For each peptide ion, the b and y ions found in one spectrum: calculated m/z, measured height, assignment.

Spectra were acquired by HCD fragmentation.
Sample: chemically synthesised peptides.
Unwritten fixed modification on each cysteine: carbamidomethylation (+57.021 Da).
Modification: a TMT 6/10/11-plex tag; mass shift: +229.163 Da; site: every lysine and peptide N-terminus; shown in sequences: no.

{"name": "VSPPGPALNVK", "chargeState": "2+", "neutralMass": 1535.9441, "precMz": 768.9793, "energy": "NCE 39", "ions": [[329.239,100,"b1"],[416.271,89,"b2"],[561.348,63,"y9++"],[376.276,54,"y1"],[1024.635,32,"y8"],[1121.688,31,"y9"],[589.387,26,"y3"],[475.344,22,"y2"],[512.821,17,"y8++"],[927.582,16,"y7"],[870.561,13,"y6"],[1208.720,13,"y10"],[702.471,12,"y4"],[513.323,10,"b3"],[667.398,8,"b5"],[435.784,7,"y6++"],[1062.615,5,"b9"],[835.488,4,"b7"],[464.295,3,"y7++"],[773.508,3,"y5"],[948.572,3,"b8"],[604.864,2,"y10++"],[1161.683,2,"b10"]]}

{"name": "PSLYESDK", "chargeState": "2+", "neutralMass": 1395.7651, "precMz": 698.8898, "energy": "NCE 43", "ions": [[376.276,100,"y1"],[414.255,55,"b2"],[527.339,27,"b3"],[578.335,20,"y3"],[690.402,14,"b4"],[707.377,11,"y4"],[870.441,10,"y5"],[491.303,9,"y2"],[819.445,9,"b5"],[1021.504,6,"b7"],[327.223,3,"b1"],[906.477,3,"b6"],[983.525,3,"y6"],[1070.557,2,"y7"]]}

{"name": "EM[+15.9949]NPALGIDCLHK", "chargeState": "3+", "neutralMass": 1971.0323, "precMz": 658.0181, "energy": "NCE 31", "ions": [[513.335,100,"y2"],[901.476,73,"y5"],[376.276,71,"y1"],[257.171,51,"y2++"],[451.242,43,"y5++"],[620.291,42,"b3"],[958.487,42,"b7"],[788.381,41,"b5"],[1071.571,38,"b8"],[393.728,31,"y4++"],[626.419,20,"y3"],[786.449,19,"y4"],[592.837,17,"y8++"],[1186.598,15,"b9"],[1184.666,14,"y8"],[798.889,13,"b12++"],[1346.628,11,"b10"],[313.713,10,"y3++"],[507.784,10,"y6++"],[1014.560,9,"y6"],[676.882,7,"y10++"],[1459.712,4,"b11"]]}

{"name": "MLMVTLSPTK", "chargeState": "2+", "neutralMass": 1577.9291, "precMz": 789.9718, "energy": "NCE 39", "ions": [[574.376,100,"y3"],[605.335,93,"b3"],[474.295,90,"b2"],[361.211,86,"b1"],[661.408,67,"y4"],[704.404,60,"b4"],[376.276,51,"y1"],[805.451,41,"b5"],[875.540,39,"y6"],[1005.567,25,"b7"],[974.608,23,"y7"],[918.535,22,"b6"],[774.492,21,"y5"],[1105.649,16,"y8"],[1218.733,11,"y9"],[477.323,8,"y2"]]}

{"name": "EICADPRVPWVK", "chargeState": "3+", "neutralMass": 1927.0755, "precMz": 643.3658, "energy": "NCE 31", "ions": [[555.853,100,"y7++"],[818.392,48,"b5"],[758.476,4,"y4"],[359.213,2,"b1"],[376.276,2,"y1"],[472.297,2,"b2"],[857.545,1,"y5"]]}